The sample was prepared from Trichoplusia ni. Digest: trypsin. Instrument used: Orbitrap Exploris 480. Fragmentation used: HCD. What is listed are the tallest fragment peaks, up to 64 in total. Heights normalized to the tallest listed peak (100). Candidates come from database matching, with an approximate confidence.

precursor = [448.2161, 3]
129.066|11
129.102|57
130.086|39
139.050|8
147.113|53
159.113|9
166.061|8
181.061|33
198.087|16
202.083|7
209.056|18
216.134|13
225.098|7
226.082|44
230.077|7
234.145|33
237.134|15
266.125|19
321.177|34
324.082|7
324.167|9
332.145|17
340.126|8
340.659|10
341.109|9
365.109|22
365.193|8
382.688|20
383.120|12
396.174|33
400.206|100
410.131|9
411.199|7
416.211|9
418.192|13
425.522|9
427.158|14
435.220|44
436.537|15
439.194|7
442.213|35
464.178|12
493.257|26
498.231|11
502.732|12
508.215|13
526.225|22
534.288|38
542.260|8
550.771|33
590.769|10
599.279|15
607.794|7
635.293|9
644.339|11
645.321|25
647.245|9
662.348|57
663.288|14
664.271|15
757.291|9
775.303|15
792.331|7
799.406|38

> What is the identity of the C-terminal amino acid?
K, that is, lysine.

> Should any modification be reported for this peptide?
No, there is none to report.

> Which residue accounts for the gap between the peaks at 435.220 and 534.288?
Observed difference: 99.068. Matching residue: valine (V). Residue mass: 99.068.

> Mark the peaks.
147.11  y1
234.15  y2
321.18  y3
435.22  y4
534.29  y5
662.35  y6
799.41  y7
400.21  y7^2+
493.26  y9^2+
550.77  y10^2+
607.79  y11^2+
129.10  y1-H2O
130.09  y1-NH3
216.13  y2-H2O
418.19  y4-NH3
644.34  y6-H2O
645.32  y6-NH3
542.26  y10-NH3^2+
599.28  y11-NH3^2+
225.10  b2-H2O
226.08  b2-NH3
340.13  b3-H2O
341.11  b3-NH3
427.16  b4-H2O
526.23  b5-H2O
663.29  b6-H2O
664.27  b6-NH3
332.15  b6-H2O^2+
792.33  b7-NH3
396.17  b7-H2O^2+
502.73  b9-H2O^2+
442.21  parent-H2O^3+
202.08  NS internal
230.08  ND internal
237.13  VH internal
266.13  HQ internal
324.17  SVH internal
365.19  VHQ internal
439.19  DSVH internal

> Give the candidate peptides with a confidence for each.
QNDSVHQVNSSK
Conf.: 99%